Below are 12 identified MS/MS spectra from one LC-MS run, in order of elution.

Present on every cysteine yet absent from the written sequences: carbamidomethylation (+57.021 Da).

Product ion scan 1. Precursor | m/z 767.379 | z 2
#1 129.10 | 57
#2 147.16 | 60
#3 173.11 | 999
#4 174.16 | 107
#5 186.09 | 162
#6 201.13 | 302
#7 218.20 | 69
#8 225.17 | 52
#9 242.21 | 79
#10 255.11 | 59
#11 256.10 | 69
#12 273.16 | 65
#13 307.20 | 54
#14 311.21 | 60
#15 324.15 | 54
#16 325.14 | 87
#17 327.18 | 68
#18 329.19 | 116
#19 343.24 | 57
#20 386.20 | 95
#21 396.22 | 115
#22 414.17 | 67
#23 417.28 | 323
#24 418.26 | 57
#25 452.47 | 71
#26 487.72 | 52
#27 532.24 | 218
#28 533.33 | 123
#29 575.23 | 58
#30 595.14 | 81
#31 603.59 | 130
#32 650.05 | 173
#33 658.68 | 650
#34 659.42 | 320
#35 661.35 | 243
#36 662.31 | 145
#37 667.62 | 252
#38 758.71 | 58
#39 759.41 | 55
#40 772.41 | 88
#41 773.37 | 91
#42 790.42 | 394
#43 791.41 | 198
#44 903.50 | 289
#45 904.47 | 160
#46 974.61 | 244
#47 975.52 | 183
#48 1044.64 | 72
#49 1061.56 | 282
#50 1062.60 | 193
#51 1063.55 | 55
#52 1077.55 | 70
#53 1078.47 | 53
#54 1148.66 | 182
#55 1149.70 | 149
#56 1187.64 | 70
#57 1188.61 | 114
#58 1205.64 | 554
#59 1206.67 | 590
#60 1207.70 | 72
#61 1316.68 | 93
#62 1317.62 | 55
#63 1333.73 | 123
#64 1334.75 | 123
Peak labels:
129.10: y1-H2O
147.16: y1
173.11: a2
201.13: b2
311.21: b3-H2O
329.19: b3
386.20: b4
417.28: y3
418.26: y3 iso1
452.47: y7 2+
487.72: y8 2+
532.24: y4
603.59: y11 2+
661.35: y5
667.62: y12 2+
772.41: y6-H2O
773.37: y6-NH3
790.42: y6
791.41: y6 iso1
903.50: y7
904.47: y7 iso1
974.61: y8
975.52: y8 iso1
1044.64: y9-NH3
1061.56: y9
1062.60: y9 iso1
1148.66: y10
1149.70: y10 iso1
1187.64: y11-H2O
1188.61: y11-NH3
1205.64: y11
1316.68: y12-NH3
1317.62: y12-NH3 iso1
1333.73: y12
1334.75: y12 iso1
Call: SLQGSSAIEEDRNK
Reliability: 99%
Other candidates: none in contention
Molecular formula: C61H104N20O26
Cleavages seen: 11 of 13
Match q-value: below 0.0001
Source protein: Methylmalonyl-CoA mutase small subunit (mutA, A0QX35)

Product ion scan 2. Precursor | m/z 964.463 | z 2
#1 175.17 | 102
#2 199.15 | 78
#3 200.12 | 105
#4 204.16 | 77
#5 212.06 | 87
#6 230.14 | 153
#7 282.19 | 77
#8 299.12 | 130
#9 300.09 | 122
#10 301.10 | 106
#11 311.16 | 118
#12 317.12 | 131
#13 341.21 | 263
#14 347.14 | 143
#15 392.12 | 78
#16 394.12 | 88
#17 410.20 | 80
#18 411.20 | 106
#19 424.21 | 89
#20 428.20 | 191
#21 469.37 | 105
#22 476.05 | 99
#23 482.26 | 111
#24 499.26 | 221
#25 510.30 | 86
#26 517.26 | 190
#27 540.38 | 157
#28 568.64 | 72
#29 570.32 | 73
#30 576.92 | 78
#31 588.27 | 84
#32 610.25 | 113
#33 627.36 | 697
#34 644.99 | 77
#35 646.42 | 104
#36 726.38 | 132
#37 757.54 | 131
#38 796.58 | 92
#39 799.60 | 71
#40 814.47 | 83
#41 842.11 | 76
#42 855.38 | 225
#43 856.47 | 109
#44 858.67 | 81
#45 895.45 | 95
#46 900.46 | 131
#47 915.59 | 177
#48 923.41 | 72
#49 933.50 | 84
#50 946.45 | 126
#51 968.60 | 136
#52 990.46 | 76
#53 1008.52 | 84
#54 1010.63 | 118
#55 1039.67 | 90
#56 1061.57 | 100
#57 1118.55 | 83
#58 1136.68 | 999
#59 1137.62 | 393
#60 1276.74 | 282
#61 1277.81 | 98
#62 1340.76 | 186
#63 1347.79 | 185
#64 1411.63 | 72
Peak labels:
199.15: b2-H2O
200.12: b2-NH3
204.16: y2
341.21: y3
428.20: b4-H2O
469.37: y4
499.26: b5-H2O
517.26: b5
540.38: y5
570.32: b6-H2O
588.27: b6
610.25: y6-NH3
627.36: y6
726.38: y7
855.38: y8
968.60: y9
1039.67: y10
1136.68: y11
1137.62: y11 iso1
1340.76: y13
1411.63: y14
Call: ESTQAAGM[+15.9949]PAIEVSAQHGK
Reliability: 99%
Other candidates: none in contention
Molecular formula: C79H130N24O30S
Cleavages seen: 12 of 18
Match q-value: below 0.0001
Source protein: O-methyltransferase (MSMEI_0217, I7FCR3)

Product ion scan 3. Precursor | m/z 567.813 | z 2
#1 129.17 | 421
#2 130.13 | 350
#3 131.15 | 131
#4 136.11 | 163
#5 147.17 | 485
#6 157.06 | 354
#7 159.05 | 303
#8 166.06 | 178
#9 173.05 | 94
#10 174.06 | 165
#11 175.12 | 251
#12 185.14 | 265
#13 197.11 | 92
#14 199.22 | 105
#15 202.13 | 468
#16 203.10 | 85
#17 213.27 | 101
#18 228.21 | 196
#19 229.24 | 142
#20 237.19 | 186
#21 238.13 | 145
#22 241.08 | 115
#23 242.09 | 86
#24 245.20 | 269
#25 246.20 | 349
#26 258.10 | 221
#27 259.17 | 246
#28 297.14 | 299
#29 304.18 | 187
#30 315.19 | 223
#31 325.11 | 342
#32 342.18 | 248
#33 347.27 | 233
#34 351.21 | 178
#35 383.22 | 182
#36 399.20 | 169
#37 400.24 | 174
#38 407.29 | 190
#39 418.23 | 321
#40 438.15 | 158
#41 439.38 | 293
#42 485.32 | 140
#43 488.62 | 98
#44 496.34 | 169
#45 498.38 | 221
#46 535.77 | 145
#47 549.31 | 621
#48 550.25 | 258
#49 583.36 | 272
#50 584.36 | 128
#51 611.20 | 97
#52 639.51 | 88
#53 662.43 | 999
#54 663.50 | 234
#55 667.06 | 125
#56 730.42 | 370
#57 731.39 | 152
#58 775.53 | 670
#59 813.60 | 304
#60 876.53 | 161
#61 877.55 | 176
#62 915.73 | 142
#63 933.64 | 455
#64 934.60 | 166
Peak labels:
129.17: y1-H2O
147.17: y1
174.06: a2
185.14: b2-NH3
202.13: b2
228.21: y2-H2O
241.08: b3-H2O
246.20: y2
259.17: b3
342.18: b4-H2O
347.27: y3
418.23: y4
549.31: y5
550.25: y5 iso1
662.43: y6
663.50: y6 iso1
775.53: y7
876.53: y8
933.64: y9
934.60: y9 iso1
Call: SNGTIIMATVK
Reliability: 99%
Other candidates: none in contention
Molecular formula: C48H87N13O16S
Cleavages seen: 9 of 10
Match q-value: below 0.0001
Source protein: Methionine synthase (metH, A0QZX6)

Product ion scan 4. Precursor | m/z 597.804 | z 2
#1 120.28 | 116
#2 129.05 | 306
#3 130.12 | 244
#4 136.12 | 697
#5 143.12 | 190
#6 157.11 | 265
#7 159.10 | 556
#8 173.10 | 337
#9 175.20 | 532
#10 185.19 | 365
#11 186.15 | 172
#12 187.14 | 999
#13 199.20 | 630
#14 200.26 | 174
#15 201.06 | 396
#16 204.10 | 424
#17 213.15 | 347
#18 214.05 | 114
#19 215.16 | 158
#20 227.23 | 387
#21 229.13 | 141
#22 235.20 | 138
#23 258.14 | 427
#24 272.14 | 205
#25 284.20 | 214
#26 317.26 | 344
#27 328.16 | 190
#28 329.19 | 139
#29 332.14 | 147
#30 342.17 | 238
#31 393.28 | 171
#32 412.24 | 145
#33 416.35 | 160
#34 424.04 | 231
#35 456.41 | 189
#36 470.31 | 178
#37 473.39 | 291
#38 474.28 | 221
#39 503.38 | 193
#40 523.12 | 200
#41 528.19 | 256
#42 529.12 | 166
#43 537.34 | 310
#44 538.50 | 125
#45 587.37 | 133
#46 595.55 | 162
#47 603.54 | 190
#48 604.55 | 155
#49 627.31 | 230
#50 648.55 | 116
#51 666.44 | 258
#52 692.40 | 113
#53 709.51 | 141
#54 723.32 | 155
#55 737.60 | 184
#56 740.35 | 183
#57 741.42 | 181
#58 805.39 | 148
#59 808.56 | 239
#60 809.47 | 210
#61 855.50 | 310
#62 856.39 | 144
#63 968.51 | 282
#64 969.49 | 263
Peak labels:
129.05: y1-H2O
136.12: immonium Y
159.10: a2
187.14: b2
204.10: y2
258.14: b3
317.26: y3
416.35: y4
503.38: y5
666.44: y6
692.40: b7
737.60: y7
808.56: y8
Call: DAAEAAYSVIGK
Reliability: 99%
Other candidates: none in contention
Molecular formula: C52H83N13O19
Cleavages seen: 9 of 11
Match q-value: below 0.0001
Source protein: DNA polymerase I (polA, I7G3P9)

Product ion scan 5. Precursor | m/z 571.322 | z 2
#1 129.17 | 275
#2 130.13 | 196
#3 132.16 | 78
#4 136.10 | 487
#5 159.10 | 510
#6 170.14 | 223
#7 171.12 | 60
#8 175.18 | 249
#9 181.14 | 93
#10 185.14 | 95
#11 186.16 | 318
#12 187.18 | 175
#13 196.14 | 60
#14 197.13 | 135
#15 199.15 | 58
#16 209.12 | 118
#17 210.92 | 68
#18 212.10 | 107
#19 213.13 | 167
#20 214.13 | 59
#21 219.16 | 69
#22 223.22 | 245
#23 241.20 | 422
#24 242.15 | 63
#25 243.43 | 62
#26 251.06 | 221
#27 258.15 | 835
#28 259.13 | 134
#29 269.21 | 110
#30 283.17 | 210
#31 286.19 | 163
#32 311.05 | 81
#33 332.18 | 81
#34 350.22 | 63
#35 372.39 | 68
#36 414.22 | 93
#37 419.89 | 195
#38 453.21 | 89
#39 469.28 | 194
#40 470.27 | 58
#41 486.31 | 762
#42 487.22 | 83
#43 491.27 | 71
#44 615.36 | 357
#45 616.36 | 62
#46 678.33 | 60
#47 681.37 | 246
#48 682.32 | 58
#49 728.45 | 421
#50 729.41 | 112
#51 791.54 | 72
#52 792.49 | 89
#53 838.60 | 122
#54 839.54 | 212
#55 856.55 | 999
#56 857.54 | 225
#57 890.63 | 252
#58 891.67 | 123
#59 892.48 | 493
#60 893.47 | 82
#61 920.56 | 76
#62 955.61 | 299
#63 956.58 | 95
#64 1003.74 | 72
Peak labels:
175.18: y1
258.15: a2
286.19: b2
372.39: y3-NH3
414.22: b3
469.28: y4-NH3 or y8-H2O 2+
486.31: y4
487.22: y4 iso1
615.36: y5
616.36: y5 iso1
728.45: y6
729.41: y6 iso1
839.54: y7-NH3
856.55: y7
857.54: y7 iso1
955.61: y8
956.58: y8 iso1
Call: WVQLEPLTR
Reliability: 99%
Other candidates: none in contention
Molecular formula: C53H84N14O14
Cleavages seen: 6 of 8
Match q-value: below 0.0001

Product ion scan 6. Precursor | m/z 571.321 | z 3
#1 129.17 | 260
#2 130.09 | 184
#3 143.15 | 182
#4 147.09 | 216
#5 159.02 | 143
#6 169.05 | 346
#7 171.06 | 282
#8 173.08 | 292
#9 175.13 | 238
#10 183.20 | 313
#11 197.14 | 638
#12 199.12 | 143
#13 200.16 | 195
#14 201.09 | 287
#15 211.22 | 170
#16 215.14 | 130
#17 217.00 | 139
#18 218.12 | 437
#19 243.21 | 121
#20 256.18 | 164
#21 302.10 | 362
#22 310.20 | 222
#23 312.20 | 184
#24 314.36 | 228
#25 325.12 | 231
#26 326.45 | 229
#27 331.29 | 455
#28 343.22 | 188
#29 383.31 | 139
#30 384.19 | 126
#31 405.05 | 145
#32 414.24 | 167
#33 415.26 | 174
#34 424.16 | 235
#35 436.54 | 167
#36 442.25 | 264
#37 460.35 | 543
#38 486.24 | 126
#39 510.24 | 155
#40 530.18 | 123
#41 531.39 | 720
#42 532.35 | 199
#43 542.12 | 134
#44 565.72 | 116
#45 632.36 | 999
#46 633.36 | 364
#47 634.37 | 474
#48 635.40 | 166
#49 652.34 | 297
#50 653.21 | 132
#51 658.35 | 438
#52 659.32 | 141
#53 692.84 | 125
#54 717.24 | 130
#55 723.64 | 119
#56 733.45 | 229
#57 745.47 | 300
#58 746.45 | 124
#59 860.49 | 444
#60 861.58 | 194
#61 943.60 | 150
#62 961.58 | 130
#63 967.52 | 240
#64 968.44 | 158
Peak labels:
147.09: y1
169.05: a2
197.14: b2
200.16: y2-H2O
201.09: y2-NH3
218.12: y2
310.20: b3
331.29: y3
442.25: y4-H2O
460.35: y4
531.39: y5
532.35: y5 iso1
632.36: y6
633.36: y6 iso1
634.37: b7-H2O
635.40: b7-H2O iso1
652.34: b7
653.21: b7 iso1
733.45: b8-H2O
745.47: y7
746.45: y7 iso1
860.49: y8
861.58: y8 iso1
961.58: y9
967.52: b10
968.44: b10 iso1
Call: VPIPTGSVTDLTAELAK
Reliability: 99%
Other candidates: none in contention
Molecular formula: C76H130N18O26
Cleavages seen: 12 of 16
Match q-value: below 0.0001
Source protein: Glyceraldehyde-3-phosphate dehydrogenase (gapA, A0QWW2)

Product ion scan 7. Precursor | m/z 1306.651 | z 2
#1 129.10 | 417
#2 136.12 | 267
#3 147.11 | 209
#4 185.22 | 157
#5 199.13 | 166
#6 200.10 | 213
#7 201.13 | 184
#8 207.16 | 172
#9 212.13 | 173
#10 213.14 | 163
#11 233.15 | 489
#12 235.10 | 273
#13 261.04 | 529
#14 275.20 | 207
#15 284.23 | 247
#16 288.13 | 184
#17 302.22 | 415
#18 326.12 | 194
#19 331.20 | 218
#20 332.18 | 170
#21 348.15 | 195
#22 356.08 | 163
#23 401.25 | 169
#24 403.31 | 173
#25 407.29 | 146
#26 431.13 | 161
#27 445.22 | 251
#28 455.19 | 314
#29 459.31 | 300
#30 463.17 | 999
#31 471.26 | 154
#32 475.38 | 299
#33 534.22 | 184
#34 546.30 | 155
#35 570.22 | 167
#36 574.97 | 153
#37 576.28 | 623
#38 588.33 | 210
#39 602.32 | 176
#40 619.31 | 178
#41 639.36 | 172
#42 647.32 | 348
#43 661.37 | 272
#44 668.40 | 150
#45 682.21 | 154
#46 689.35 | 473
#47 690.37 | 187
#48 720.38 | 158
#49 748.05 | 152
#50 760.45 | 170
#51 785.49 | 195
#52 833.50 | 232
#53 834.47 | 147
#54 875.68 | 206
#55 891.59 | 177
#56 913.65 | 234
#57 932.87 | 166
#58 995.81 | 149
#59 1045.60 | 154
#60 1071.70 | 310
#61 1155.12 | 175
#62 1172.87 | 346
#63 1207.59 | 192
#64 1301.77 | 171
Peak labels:
129.10: y1-H2O
136.12: immonium Y
147.11: y1
207.16: a2
235.10: b2
275.20: y2
288.13: b3-H2O
403.31: b4
459.31: y4
588.33: y5
913.65: y8
1071.70: y10
1172.87: y11
1301.77: y12
Call: AYAPYSDLIWMETGTPDLELAKK
Reliability: 90%
Other candidates: none in contention
Molecular formula: C120H182N26O37S
Cleavages seen: 10 of 22
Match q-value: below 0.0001
Source protein: Isocitrate lyase (icl, I7G4E1)

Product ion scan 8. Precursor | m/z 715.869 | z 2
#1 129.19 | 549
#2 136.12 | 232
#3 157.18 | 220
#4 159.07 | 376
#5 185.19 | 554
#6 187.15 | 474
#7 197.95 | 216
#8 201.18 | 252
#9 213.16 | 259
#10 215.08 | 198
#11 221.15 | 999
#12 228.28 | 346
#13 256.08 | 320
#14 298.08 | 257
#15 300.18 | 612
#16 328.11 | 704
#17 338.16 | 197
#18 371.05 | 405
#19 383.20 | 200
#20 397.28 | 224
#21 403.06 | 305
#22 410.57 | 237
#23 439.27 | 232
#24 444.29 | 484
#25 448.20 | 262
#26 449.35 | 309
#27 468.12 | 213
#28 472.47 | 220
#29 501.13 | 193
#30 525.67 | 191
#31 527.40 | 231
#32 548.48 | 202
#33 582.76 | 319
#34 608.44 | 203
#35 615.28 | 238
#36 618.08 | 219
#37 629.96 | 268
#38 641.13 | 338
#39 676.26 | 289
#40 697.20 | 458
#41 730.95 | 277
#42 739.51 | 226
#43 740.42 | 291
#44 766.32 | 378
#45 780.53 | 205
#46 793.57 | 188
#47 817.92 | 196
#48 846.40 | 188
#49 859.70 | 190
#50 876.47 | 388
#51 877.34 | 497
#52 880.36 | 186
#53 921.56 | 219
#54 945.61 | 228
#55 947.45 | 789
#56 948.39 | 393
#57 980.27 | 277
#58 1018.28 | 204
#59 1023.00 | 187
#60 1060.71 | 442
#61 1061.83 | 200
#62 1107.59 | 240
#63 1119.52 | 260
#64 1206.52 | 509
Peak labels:
157.18: y1-H2O
159.07: a2
187.15: b2
228.28: y2-H2O
300.18: b3
371.05: b4
448.20: y4
527.40: a6
676.26: y6
876.47: y8
947.45: y9
948.39: y9 iso1
1060.71: y10
1061.83: y10 iso1
Call: GELALAEALDAMAR
Reliability: 99%
Other candidates: none in contention
Molecular formula: C60H103N17O21S
Cleavages seen: 7 of 13
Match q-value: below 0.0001
Source protein: Molecular chaperone (MSMEG_0692, A0QQB2)

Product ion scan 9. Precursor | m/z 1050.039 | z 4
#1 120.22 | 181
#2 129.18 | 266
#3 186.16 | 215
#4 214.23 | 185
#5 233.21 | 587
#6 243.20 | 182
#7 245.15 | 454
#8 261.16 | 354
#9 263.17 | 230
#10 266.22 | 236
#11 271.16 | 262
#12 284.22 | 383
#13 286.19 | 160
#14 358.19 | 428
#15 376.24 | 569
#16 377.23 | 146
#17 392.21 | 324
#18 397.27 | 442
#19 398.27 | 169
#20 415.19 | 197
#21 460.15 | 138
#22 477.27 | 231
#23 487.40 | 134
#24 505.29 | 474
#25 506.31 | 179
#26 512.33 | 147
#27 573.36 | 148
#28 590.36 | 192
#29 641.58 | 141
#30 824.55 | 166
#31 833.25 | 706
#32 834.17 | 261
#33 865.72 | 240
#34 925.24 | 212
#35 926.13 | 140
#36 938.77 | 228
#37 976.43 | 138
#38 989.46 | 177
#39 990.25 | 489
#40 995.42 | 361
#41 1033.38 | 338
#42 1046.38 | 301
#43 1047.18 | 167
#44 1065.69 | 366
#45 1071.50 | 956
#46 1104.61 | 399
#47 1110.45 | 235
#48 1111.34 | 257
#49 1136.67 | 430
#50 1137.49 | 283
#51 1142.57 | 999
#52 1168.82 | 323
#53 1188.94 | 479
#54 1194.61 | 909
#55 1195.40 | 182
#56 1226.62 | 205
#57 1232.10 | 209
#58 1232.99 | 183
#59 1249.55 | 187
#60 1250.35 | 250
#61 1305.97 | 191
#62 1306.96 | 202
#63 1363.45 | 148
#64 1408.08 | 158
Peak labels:
120.22: immonium F
129.18: y1-H2O
233.21: a2
243.20: b2-H2O
261.16: b2
266.22: y2-H2O
284.22: y2
358.19: b3-H2O
376.24: b3
377.23: b3 iso1
397.27: y3
398.27: y3 iso1
477.27: a4
505.29: b4
506.31: b4 iso1
512.33: y4
590.36: a5
641.58: y10 2+
833.25: y21 3+ or y14 2+
925.24: y16 2+
990.25: b18 2+
1046.38: y18 2+
1110.45: y19 2+ or b20 2+
1249.55: y21 2+
1305.97: y22 2+
1363.45: y23 2+
Call: LFDELGVNVNNGLSDLYDKIEALPASQREEIIEDLHK
Reliability: 90%
Other candidates: none in contention
Molecular formula: C185H294N48O63
Cleavages seen: 13 of 36
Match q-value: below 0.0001
Source protein: Isocitrate dehydrogenase [NADP] (MSMEG_1654, A0QSZ3)

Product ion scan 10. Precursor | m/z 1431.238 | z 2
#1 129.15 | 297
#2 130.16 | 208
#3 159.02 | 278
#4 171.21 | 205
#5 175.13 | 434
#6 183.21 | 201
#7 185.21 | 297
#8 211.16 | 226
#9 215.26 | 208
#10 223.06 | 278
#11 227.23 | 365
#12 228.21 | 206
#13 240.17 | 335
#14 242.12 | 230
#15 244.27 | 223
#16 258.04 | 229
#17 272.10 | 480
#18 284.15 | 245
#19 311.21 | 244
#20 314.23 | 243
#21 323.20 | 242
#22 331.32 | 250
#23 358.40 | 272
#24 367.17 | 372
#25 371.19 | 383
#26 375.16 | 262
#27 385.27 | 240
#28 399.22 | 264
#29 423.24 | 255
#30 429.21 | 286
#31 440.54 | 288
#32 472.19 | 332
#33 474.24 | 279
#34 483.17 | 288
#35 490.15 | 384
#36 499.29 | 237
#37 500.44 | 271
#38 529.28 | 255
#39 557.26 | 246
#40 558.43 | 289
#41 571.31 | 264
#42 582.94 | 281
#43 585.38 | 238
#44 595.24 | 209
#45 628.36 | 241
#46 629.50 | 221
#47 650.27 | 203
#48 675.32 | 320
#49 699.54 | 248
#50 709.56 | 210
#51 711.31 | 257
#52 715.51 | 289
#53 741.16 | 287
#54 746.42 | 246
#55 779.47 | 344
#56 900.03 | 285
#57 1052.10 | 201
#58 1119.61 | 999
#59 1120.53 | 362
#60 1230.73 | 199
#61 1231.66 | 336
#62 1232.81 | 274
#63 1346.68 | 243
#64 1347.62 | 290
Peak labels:
171.21: b2
175.13: y1
244.27: a3
272.10: b3
367.17: b4-H2O
385.27: b4
472.19: y4-H2O
490.15: y4
741.16: b8
779.47: y7
1119.61: y11
1120.53: y11 iso1
1346.68: y13
Call: GLTLASPTDANEVFVNLPAATFAAVSER
Reliability: 90%
Other candidates: none in contention
Molecular formula: C127H201N33O42
Cleavages seen: 9 of 27
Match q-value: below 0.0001

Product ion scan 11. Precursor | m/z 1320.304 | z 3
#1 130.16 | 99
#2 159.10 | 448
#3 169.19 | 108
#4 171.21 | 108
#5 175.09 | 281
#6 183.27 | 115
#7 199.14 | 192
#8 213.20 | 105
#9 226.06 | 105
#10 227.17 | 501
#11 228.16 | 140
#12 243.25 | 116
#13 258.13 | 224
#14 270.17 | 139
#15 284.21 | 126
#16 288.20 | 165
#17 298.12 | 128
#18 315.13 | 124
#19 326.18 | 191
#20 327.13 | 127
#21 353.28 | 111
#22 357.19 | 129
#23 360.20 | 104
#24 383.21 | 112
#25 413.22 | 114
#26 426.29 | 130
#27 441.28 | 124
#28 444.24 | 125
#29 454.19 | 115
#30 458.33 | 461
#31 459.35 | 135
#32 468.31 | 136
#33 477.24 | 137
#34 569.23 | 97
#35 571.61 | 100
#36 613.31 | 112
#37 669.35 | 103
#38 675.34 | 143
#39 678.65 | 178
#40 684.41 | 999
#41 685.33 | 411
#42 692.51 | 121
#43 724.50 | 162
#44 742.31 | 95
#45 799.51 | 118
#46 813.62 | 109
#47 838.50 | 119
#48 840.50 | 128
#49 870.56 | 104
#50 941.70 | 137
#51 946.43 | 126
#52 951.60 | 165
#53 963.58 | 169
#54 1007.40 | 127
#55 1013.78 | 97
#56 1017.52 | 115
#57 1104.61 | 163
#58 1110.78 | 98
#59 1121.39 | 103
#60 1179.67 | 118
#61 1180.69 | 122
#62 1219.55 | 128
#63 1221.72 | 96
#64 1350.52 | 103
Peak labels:
159.10: immonium W
175.09: y1
199.14: a2
227.17: b2
441.28: y4-NH3
458.33: y4
459.35: y4 iso1
684.41: y6
685.33: y6 iso1
692.51: b12 2+
799.51: y7
870.56: b15 2+
946.43: y8
951.60: b8
963.58: b16 2+
1017.52: y9
1104.61: y10
1110.78: y20 2+
1179.67: b10
1219.55: y11
1350.52: y12
Call: LLEERPVNLDGFVQEWPEVGMVAMDSAFDPEPSVR
Reliability: 90%
Other candidates: none in contention
Molecular formula: C176H268N44O56S2
Cleavages seen: 15 of 34
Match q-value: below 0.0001
Source protein: Diol/glycerol dehydratase large subunit domain-containing protein (MSMEI_1510, I7FGK5)

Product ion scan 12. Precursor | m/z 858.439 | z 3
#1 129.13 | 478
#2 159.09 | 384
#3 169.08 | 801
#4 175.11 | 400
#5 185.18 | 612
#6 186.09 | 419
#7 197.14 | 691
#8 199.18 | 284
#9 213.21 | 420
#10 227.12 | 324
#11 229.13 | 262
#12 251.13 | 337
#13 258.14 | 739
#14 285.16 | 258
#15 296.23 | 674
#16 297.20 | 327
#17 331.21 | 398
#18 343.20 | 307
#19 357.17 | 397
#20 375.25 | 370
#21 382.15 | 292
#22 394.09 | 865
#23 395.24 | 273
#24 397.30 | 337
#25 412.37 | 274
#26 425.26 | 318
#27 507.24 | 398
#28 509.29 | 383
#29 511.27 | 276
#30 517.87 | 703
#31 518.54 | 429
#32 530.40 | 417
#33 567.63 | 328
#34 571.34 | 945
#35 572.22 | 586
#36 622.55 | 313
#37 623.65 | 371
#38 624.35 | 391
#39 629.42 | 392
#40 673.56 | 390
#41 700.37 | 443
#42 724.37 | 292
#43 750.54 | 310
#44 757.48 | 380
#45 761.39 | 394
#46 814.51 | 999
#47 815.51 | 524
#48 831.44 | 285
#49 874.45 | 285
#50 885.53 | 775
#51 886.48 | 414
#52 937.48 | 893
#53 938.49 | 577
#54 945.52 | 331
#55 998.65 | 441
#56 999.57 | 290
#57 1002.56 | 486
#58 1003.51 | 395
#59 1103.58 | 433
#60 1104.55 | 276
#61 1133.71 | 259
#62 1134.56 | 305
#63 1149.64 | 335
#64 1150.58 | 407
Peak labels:
175.11: y1
251.13: a2
331.21: y3
394.09: b3
395.24: b3 iso1
507.24: b4
761.39: y7
874.45: y8
945.52: y9
1150.58: b22 2+
Call: DYDIIIGDLQTGPLNAITDVDGVR
Reliability: 90%
Other candidates: none in contention
Molecular formula: C112H181N29O40
Cleavages seen: 8 of 23
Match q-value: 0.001
Source protein: D-aminopeptidase (MSMEG_2092, A0QU64)

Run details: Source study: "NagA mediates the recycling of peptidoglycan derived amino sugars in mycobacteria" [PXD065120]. The sample was taken from Mycolicibacterium smegmatis. Recorded for this sample: material: whole cells; medium: Middlebrook 7H9; time: mid-exponential phase (OD600 0.8); genotype: wild type. The protease used was trypsin. MS/MS acquired on Orbitrap Fusion. Fragment tolerance: 0.5 m/z.